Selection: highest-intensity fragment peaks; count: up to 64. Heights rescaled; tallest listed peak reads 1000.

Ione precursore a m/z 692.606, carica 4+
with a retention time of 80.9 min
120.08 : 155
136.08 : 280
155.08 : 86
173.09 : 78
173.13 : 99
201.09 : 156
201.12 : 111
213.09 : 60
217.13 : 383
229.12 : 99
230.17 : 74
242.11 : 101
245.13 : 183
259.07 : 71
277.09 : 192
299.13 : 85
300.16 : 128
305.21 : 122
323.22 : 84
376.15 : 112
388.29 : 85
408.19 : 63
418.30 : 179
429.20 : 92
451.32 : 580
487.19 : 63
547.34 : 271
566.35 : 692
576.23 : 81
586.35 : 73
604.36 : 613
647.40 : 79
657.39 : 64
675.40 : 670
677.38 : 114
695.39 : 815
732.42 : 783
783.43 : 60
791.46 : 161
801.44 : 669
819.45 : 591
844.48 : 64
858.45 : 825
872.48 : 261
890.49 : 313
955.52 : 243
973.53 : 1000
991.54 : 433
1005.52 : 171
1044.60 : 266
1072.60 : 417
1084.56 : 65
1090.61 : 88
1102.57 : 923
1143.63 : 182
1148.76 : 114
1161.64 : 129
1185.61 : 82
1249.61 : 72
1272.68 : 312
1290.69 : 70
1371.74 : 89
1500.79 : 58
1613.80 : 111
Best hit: (tmtpro)-LEGAGSATVAEVEM(ox)PFYEDK(tmtpro)
Certainty: 99%
Competing matches: none
Formula: C110[13C]14H193N23[15N]4O41S
Monoisotopic mass: 2766.3919 Da
Matched intensity: 91%
Backbone bonds with an ion: 18 of 19
Protein match: Microtubule-associated protein 2 (Map2, P15146)
Protein's organism: Rattus norvegicus
Neutral mass: 2766.395 Da
Peak annotations: F immonium (120.08), Y immonium (136.08), internal AT-H2O (155.08), internal AT (173.09), internal TV-CO (173.13), internal AE (201.09), internal TV (201.12), internal PF-CO (217.13), internal EV (229.12), internal PF (245.13), internal EM(ox)-H2O (259.07), internal EM(ox) (277.09), internal VAE (300.16), whole tag (305.21), internal VEM(ox) (376.15), internal PFY (408.19), b1 (418.30), internal AEVE (429.20), y1 (451.32), b2 (547.34), y2 (566.35), b3-H2O (586.35), b3 (604.36), a4 (647.40), b4-H2O (657.39), b4 (675.40), y3-H2O (677.38), y3 (695.39), b5 (732.42), a6 (791.46), b6-H2O (801.44), b6 (819.45), y4 (858.45), b7-H2O (872.48), b7 (890.49), b8-H2O (973.53), b8 (991.54), y5 (1005.52), b9-H2O (1072.60), y6-H2O (1084.56), b9 (1090.61), y6 (1102.57), b10-H2O (1143.63), b10 (1161.64), y7-CH4SO (1185.61), y7 (1249.61), b11-H2O (1272.68), b11 (1290.69), b12-H2O (1371.74), b13-H2O (1500.79), y11-CH4SO (1613.80)

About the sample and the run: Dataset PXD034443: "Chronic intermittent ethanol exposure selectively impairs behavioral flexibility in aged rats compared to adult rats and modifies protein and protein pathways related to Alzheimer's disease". Organism: Rattus norvegicus. Cleavage enzyme: trypsin. Instrument = Q Exactive HF.